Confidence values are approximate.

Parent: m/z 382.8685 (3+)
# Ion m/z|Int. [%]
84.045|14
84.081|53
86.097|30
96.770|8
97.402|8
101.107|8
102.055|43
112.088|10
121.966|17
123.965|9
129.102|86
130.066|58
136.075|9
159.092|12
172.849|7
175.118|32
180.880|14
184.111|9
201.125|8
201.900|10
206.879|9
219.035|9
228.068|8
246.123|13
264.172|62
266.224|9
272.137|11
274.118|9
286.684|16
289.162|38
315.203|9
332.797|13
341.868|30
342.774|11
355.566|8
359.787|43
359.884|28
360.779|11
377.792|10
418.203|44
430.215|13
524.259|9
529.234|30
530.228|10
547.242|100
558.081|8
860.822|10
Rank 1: VKSWVEENR
Est. probability: 0.99
PTMs: none
Molecular formula: C50H79N15O16
Calculated mass: 1145.5829 Da
Precursor error: +0.7 ppm
Share of listed intensity explained: 42%
Cleavages seen: 6 of 8
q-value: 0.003
Organism: Rattus norvegicus
Measured neutral mass: 1145.584 Da
Annotation: 175.12: y1, 289.16: y2, 418.20: y3, 547.24: y4, 524.26: y8++, 315.20: b3, 272.14: y2-NH3, 529.23: y4-H2O, 530.23: y4-NH3, 84.05: immonium E-H2O, 84.08: immonium K-NH3, 101.11: immonium K, 102.06: immonium E, 112.09: immonium R-NH3, 159.09: immonium W

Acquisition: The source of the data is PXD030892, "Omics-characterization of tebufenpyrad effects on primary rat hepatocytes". The analysed material came from Rattus norvegicus. The proteins underwent trypsin digestion. What were the spectra measured on? Q Exactive.